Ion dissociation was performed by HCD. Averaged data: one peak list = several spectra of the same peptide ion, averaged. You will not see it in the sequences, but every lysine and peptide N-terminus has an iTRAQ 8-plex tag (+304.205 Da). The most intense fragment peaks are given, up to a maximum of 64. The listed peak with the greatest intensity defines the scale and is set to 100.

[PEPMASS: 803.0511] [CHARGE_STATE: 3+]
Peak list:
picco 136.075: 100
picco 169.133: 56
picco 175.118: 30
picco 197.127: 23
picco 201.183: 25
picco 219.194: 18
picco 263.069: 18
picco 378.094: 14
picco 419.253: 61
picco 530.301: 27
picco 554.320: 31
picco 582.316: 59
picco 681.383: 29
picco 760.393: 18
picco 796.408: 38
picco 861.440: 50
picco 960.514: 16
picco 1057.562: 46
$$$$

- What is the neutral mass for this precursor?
  Using (m/z − 1.00728) × 3, the mass is 2406.131 Da.

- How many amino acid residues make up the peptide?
  The peptide is 17 residues long.

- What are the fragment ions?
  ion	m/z
y1	175.12
y4	530.30
y6	760.39
y7	861.44
y8	960.51
y9	1057.56
b1	419.25
b2	582.32
b3	681.38
b4	796.41
a2	554.32
int. PV-CO	169.13
int. PV	197.13
int. DM[+15.9949]	263.07
int. DM[+15.9949]D	378.09
Y immonium	136.08

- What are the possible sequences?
  NYVDM[+15.9949]DEYPVTTELQNR (prob. 0.99)

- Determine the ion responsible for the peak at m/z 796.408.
  The peak at m/z 796.408 comes from b4, that is, the first 4 residues (NYVD), charge 1+.

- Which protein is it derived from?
  Glutamate decarboxylase 1 (GAD1, Q42521), residues 83 to 99; number of other genes with the same peptide: 3.

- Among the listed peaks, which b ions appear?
  b1, b2, b3 and b4.